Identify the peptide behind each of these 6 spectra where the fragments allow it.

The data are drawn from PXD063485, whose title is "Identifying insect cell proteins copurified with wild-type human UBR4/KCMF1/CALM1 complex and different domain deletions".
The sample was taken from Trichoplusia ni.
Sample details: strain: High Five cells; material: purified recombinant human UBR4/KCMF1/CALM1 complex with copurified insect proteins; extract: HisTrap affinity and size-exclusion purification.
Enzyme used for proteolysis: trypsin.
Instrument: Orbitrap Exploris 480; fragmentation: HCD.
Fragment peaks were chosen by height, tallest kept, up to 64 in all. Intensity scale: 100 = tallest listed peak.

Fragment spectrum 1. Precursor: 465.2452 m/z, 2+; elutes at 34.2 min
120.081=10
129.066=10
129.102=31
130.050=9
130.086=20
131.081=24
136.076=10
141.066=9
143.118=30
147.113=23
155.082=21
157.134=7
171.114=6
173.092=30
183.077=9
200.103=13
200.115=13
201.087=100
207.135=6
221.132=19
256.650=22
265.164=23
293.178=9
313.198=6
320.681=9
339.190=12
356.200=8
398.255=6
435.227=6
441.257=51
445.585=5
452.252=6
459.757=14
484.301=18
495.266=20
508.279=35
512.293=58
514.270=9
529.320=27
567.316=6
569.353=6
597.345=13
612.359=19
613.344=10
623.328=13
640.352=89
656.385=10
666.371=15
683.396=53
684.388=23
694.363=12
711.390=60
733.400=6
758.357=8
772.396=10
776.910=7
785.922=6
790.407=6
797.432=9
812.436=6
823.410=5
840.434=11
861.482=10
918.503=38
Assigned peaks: int(QA) (200.103), b1+ (200.115), y2-H2O+ (201.087), b4++ (256.650), b2+ (313.198), b5++ (320.681), b6++ (356.200), b3+ (441.257), a4+ (484.301), b4-NH3+ (495.266), b4+ (512.293), a5+ (612.359), b5-NH3+ (623.328), b5+ (640.352), a6+ (683.396), b6-NH3+ (694.363), b6+ (711.390), a7+ (812.436), b7-NH3+ (823.410), b7+ (840.434)
Ranking:
* (carb)-RLQAQAEA [fairly confident]
Molecular formula: C37H64N14O14; Source protein: Large ribosomal subunit protein uL18 (LOC113492511, A0A7E5VBX4); Measured neutral mass: 928.476 Da; Residues the ladder does not order: none

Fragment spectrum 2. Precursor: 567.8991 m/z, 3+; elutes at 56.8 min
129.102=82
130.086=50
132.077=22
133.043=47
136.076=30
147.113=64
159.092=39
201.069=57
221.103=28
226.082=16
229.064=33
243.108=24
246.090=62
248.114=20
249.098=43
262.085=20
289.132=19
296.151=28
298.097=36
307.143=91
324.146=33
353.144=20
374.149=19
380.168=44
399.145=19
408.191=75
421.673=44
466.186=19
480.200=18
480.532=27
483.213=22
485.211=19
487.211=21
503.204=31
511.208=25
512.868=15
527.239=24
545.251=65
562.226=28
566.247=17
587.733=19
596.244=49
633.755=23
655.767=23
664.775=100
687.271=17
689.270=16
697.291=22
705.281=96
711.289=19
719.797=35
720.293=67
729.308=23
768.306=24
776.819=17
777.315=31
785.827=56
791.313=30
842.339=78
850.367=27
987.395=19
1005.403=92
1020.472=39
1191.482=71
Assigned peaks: y1-H2O+ (129.102), y1-NH3+ (130.086), immonium C(cam) (133.043), immonium Y (136.076), y1+ (147.113), immonium W (159.092), b2-NH3+ (229.064), int(NQ) (243.108), b2+ (246.090), int(TC(cam)) (262.085), y2-H2O+ (289.132), int(HW-CO) (296.151), int(HC(cam)) (298.097), y2+ (307.143), int(HW) (324.146), y5++ (353.144), b3+ (374.149), int(NQH) (380.168), int(C(cam)HT) (399.145), y3+ (408.191), y6++ (421.673), a4+ (483.213), int(HWY) (487.211), y7++ (503.204), b4+ (511.208), y4-H2O+ (527.239), y4+ (545.251), prec-NH3+++ (562.226), int(NQHW) (566.247), y8-NH3++ (587.733), y8++ (596.244), y9-H2O++ (655.767), y9++ (664.775), y5-H2O+ (687.271), b10-H2O++ (689.270), b5+ (697.291), y5+ (705.281), y10-H2O++ (719.797), y10-NH3++ (720.293), y11-H2O++ (776.819), y11-NH3++ (777.315), y11++ (785.827), y6+ (842.339), y7-H2O+ (987.395), y7+ (1005.403), y8+ (1191.482)
Ranking:
* MNQHWYHC(cam)HTC(cam)K [confident]
Molecular formula: C72H100N24O19S3; Source protein: Protein purity of essence (LOC113494523, A0A7E5VK81); Measured neutral mass: 1700.675 Da; Residues the ladder does not order: none

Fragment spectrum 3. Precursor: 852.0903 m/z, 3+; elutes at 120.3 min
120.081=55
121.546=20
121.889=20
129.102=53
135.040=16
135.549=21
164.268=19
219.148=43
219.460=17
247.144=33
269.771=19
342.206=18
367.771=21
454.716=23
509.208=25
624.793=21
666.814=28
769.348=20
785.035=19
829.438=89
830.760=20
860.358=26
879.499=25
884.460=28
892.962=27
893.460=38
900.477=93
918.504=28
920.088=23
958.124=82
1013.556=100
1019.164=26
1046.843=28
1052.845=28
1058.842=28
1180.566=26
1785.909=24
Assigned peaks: immonium F (120.081), y1-H2O+ (129.102), a2+ (219.148), b2+ (247.144), b4+ (509.208), y6+ (829.438), y16++ (892.962), y16++ 13C (893.460), y7+ (900.477), y8+ (1013.556)
Ranking:
* VFM(ox)DMKPGGSLC(cam)TVLATMFRFK selected as M+2 [leaning]
* VFMDM(ox)KPGGSLC(cam)TVLATMFRFK selected as M+2 [doubtful]
Source protein: SWI/SNF complex subunit SMARCC2 (LOC113499562, A0A7E5W5W6); Measured neutral mass: 2553.249 Da (M+2 peak)

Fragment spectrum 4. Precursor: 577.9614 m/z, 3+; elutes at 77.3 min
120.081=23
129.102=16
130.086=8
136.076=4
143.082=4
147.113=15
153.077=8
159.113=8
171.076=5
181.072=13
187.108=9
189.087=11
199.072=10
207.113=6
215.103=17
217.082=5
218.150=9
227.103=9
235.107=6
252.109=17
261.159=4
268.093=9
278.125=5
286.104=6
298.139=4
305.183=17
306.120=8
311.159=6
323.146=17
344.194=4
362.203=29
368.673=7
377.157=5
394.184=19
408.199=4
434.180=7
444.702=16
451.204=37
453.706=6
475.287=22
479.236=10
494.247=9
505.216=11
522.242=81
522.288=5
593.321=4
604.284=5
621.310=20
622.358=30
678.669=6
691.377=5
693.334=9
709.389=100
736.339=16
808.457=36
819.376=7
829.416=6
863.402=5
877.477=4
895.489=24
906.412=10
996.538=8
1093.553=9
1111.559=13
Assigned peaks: immonium F (120.081), y1-H2O+ (129.102), y1-NH3+ (130.086), int(AA) (143.082), y1+ (147.113), a1+ (153.077), int(SV-CO) (159.113), int(TS-H2O) (171.076), b1+ (181.072), int(SV) (187.108), int(TS) (189.087), int(DT-H2O) (199.072), int(SF-CO) (207.113), int(VD) (215.103), int(DT) (217.082), y2+ (218.150), int(SF) (235.107), b2+ (252.109), int(FL) (261.159), y3+ (305.183), b7++ (311.159), b3+ (323.146), y4-H2O+ (344.194), y4+ (362.203), b8++ (368.673), b4+ (394.184), b5+ (451.204), b10-H2O++ (453.706), y5+ (475.287), a6+ (494.247), b6+ (522.242), b7+ (621.310), y6+ (622.358), y7-H2O+ (691.377), y7+ (709.389), b8+ (736.339), y8+ (808.457), b9-H2O+ (819.376), y9-H2O+ (877.477), y9+ (895.489), b10-H2O+ (906.412), y10+ (996.538), y11-H2O+ (1093.553), y11+ (1111.559)
Ranking:
* (carb)-HAAAGAVDTSVSFLGSAK [fairly confident]
Molecular formula: C74H118N22O26; Source protein: Perilipin-4-like isoform X1 (LOC113502218, A0A7E5WFK9); Measured neutral mass: 1730.862 Da; Residues the ladder does not order: none

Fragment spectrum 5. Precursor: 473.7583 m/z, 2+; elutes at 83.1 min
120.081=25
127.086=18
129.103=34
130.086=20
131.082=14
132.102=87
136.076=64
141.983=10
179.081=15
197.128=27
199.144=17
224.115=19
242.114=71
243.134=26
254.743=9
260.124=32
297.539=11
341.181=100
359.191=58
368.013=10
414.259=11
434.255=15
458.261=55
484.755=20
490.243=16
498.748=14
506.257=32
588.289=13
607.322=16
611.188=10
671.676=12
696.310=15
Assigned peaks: a1+ (131.082), y1+ (132.102), int(VV) (199.144), b2-H2O+ (242.114), y2-H2O+ (243.134), b2+ (260.124), b3-H2O+ (341.181), b3+ (359.191), b4+ (458.261)
Ranking:
* (cam)-TTVVLDEI [leaning]
Measured neutral mass: 945.502 Da

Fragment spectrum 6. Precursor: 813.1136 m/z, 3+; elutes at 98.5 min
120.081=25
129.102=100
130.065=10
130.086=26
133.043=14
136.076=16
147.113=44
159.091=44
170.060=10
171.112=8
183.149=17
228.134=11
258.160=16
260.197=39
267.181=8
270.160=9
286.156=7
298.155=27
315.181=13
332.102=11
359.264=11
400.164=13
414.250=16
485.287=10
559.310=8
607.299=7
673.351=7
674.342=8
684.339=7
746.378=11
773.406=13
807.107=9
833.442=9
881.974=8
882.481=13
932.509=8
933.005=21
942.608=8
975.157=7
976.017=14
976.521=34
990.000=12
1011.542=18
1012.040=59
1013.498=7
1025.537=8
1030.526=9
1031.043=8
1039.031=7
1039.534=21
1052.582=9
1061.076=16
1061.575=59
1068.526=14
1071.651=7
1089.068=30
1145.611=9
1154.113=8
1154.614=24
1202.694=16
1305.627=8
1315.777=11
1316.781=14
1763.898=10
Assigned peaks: y1-H2O+ (129.102), y1-NH3+ (130.086), immonium C(cam) (133.043), y1+ (147.113), immonium W (159.091), y2+ (260.197), b2-NH3+ (298.155), b2+ (315.181), y3+ (359.264), b3+ (414.250), b4+ (485.287), y16++ (881.974), y16++ 13C (882.481), y17++ (932.509), y17++ 13C (933.005), y9+ (942.608), y18++ (976.017), y18++ 13C (976.521), y19++ (1011.542), y19++ 13C (1012.040), b19-NH3++ (1030.526), b19++ (1039.031), b19++ 13C (1039.534), y20++ (1061.076), y20++ 13C (1061.575), y10+ (1071.651), y21++ (1154.113), y21++ 13C (1154.614), y11+ (1202.694), y12+ (1315.777), y12+ 13C (1316.781)
Ranking:
* KWVASTC(cam)SSLLMELRAGSVVLK selected as M+2 [confident]
Molecular formula: C107H183N29O31S2; Source protein: Protein purity of essence (LOC113494523, A0A7E5VK81); Measured neutral mass: 2436.319 Da (M+2 peak); Residues the ladder does not order: C7-L10, L14-V19